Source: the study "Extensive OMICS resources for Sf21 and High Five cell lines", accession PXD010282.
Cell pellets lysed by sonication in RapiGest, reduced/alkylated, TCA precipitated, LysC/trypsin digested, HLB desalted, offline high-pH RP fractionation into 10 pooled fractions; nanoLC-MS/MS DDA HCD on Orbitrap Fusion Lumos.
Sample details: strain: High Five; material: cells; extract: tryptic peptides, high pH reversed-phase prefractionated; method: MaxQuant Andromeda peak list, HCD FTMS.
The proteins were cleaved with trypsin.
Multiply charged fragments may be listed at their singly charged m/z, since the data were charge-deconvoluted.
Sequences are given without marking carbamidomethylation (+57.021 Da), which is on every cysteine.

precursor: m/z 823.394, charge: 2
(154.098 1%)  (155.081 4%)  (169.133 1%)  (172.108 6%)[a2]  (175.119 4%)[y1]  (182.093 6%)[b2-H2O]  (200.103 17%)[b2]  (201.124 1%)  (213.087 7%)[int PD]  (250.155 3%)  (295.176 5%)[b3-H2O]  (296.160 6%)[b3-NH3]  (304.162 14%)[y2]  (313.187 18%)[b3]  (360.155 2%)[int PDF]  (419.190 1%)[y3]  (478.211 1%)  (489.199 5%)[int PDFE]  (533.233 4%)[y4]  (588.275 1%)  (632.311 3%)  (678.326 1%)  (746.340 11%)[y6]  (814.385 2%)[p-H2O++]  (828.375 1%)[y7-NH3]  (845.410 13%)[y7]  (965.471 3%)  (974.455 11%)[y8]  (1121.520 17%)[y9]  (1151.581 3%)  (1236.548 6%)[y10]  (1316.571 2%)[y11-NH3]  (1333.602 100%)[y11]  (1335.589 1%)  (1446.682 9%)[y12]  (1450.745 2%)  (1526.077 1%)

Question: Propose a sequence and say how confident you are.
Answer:
1. QALPDFEVNVNDER 0.99

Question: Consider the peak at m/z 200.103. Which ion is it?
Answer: At m/z 200.103: b2, corresponding to the first 2 residues (QA), charge 1+.